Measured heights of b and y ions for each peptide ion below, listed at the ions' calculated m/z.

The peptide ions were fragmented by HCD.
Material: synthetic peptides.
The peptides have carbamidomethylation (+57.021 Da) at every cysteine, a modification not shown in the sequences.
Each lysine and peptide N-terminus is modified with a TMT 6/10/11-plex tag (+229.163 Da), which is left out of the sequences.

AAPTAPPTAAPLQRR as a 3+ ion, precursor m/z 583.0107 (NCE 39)
175.119[40] y1
301.207[51] b1
331.220[2] y2
335.211[8] y5++
370.730[4] y6++
372.244[100] b2
406.248[3] y7++
456.772[2] y8++
459.279[2] y3
469.297[9] b3
505.299[15] y9++
553.825[18] y10++
570.345[71] b4
572.363[2] y4
589.344[3] y11++
641.382[75] b5
669.415[12] y5
688.394[5] y13++
723.912[1] y14++
738.435[4] b6
740.453[5] y6
811.490[5] y7
835.488[11] b7
912.537[6] y8
1009.590[13] y9
1106.643[7] y10

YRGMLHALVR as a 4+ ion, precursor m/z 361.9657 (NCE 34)
175.119[94] y1
274.187[67] y2
275.171[14] b2++
298.187[11] y5++
303.682[36] b3++
329.851[3] b6+++
369.202[69] b4++
387.271[86] y3
393.234[6] b1
425.744[58] b5++
458.309[100] y4
494.273[25] b6++
529.792[6] b7++
595.367[11] y5
606.356[6] b3
737.397[25] b4
850.481[17] b5

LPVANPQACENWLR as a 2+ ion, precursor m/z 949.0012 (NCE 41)
175.119[39] y1
288.203[8] y2
343.254[100] b1
440.307[15] b2
474.282[8] y3
539.375[20] b3
588.325[24] y4
610.413[15] b4
717.368[6] y5
724.456[23] b5
877.398[6] y6
948.436[10] y7
949.567[2] b7
1020.604[2] b8
1076.494[4] y8
1173.547[23] y9
1287.590[6] y10
1358.627[7] y11
1457.695[2] y12
1554.748[19] y13

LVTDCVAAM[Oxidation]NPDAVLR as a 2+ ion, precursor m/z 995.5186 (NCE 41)
175.119[73] y1
288.203[11] y2
343.254[100] b1
387.271[5] y3
442.323[34] b2
458.309[65] y4
543.370[13] b3
573.336[3] y5
658.397[52] b4
670.388[8] y6
784.431[3] y7
818.428[28] b5
917.496[7] b6
988.534[6] b7

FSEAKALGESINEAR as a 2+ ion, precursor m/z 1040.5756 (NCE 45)
175.119[100] y1
246.156[95] y2
375.199[9] y3
377.239[57] b1
464.271[47] b2
489.242[16] y4
593.313[92] b3
602.326[16] y5
603.368[11] b7++
631.879[8] b8++
664.350[54] b4
689.358[49] y6
696.400[26] b9++
708.904[3] y11++
739.916[16] b10++
744.423[5] y12++
818.400[4] y7
853.480[5] b12++
875.422[22] y8
988.506[19] y9
1021.608[37] b5
1059.543[24] y10
1092.645[16] b6
1205.729[5] b7
1262.751[5] b8
1391.793[6] b9
1416.801[4] y11
1487.838[5] y12